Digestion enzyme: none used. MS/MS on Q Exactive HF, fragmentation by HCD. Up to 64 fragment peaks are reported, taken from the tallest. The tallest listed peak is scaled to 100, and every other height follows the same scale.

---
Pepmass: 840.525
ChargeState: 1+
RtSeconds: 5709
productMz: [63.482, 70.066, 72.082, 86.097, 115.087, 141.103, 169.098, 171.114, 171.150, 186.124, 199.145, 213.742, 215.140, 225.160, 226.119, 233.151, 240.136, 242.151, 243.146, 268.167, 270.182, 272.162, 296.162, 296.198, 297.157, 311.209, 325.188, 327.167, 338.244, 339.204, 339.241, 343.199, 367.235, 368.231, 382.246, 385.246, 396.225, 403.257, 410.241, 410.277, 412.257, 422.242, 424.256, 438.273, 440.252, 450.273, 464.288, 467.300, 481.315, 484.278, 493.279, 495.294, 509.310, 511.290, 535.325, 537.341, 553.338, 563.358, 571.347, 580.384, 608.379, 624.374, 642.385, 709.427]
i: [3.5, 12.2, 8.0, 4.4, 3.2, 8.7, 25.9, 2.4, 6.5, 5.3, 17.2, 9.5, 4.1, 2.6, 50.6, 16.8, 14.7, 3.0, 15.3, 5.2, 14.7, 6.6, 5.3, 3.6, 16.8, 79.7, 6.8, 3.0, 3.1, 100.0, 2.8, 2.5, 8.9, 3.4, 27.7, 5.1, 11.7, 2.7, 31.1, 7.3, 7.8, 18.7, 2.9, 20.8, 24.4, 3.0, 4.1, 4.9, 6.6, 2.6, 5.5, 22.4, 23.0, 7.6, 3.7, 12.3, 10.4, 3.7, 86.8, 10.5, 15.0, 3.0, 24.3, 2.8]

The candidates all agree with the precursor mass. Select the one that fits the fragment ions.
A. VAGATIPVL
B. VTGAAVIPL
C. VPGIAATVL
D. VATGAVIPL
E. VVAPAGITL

VVAPAGITL, listed as E. A count of matched b and y ions gives 2 for A, 1 for B, 5 for C, 3 for D and 11 for E.

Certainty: confident
Fragment assignments:
| m/z | ion |
|---|---|
| 233.151 | y2 |
| 403.257 | y4 |
| 571.347 | y6 |
| 642.385 | y7 |
| 199.145 | b2 |
| 270.182 | b3 |
| 367.235 | b4 |
| 438.273 | b5 |
| 495.294 | b6 |
| 608.379 | b7 |
| 709.427 | b8 |
| 215.140 | y2-H2O |
| 385.246 | y4-H2O |
| 553.338 | y6-H2O |
| 624.374 | y7-H2O |
| 171.150 | a2 |
| 339.241 | a4 |
| 410.277 | a5 |
| 467.300 | a6 |
| 580.384 | a7 |
| 226.119 | internal PAG |
| 240.136 | internal APA |
| 242.151 | internal AGI |
| 268.167 | internal VAP |
| 272.162 | internal GIT |
| 297.157 | internal APAG |
| 339.204 | internal VAPA |
| 343.199 | internal AGIT |
| 440.252 | internal PAGIT |
| 70.066 | imm(P) |
| 72.082 | imm(V) |
| 86.097 | imm(L/I) |